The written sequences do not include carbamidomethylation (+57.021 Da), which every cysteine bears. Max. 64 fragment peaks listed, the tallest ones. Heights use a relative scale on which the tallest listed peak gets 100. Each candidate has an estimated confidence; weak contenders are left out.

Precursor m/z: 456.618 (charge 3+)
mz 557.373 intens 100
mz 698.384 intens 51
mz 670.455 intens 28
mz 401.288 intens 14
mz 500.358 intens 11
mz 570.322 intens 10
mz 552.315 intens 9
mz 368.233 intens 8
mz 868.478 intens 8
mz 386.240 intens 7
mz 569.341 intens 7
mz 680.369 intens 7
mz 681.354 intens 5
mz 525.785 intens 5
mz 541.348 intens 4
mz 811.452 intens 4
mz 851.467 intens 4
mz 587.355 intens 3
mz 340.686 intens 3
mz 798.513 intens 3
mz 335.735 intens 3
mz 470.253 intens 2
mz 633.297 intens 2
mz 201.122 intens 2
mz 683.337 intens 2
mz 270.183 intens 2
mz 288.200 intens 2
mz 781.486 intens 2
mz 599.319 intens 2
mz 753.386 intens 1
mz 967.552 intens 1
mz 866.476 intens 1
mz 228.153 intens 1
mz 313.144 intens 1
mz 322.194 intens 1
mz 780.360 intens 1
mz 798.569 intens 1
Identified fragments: 288.20 y2 | 401.29 y3 | 500.36 y4 | 557.37 y5 | 670.46 y6 | 335.74 y6(2+) | 798.51 y7 | 386.24 b4 | 570.32 b6 | 698.38 b7 | 811.45 b8 | 868.48 b9 | 967.55 b10 | 781.49 y7-NH3 | 368.23 b4-H2O | 552.32 b6-H2O | 680.37 b7-H2O | 681.35 b7-NH3 | 340.69 b7-H2O(2+) | 851.47 b9-NH3 | 201.12 int LS
Likeliest peptide: KGLSPSQIGVILR
Chance of being right: 0.99
Modifications: none; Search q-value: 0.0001; Source protein: Small ribosomal subunit protein uS15 (RPS13, A0A060XXG2); Residues: 43-55; Protein's organism: Oncorhynchus mykiss; Measured neutral mass: 1366.832 Da; Residues whose order the peaks leave open: K1-S4, P5-S6, L12-R13

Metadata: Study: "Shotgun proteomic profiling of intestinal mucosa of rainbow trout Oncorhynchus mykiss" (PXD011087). The biological source of the sample is Oncorhynchus mykiss. Sample conditions: material: posterior intestinal mucosa; treatment: Yersinia ruckeri biotype 1 (CSF007-82) bath exposure; time: 3 days post exposure; extract: FASP tryptic digest. Digestion protease: trypsin. Run on TripleTOF 5600.